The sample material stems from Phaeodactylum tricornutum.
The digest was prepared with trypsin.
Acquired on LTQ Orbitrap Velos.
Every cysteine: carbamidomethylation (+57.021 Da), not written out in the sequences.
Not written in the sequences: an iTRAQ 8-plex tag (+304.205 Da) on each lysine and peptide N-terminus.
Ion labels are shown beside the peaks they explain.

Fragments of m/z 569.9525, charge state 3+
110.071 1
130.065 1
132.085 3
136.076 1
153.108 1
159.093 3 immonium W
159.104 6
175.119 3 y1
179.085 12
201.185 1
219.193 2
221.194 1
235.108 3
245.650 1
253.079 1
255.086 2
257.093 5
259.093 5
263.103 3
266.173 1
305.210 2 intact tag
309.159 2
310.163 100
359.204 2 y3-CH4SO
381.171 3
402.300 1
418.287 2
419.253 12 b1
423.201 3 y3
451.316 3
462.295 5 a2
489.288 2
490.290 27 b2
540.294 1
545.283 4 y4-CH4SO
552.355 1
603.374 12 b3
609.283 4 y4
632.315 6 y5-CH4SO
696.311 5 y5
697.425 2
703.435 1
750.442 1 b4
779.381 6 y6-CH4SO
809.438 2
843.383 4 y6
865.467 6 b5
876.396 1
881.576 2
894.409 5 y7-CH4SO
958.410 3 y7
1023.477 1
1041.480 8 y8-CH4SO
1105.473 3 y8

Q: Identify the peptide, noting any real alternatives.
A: NAIFDFSWTM[Oxidation]R
Match probability: 99%
Other candidates: nothing close

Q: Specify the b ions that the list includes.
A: b1, b2, b3, b4 and b5.

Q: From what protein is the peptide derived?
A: Uncharacterized protein (PHATRDRAFT_40158, B7GAM6), residues 91 to 101.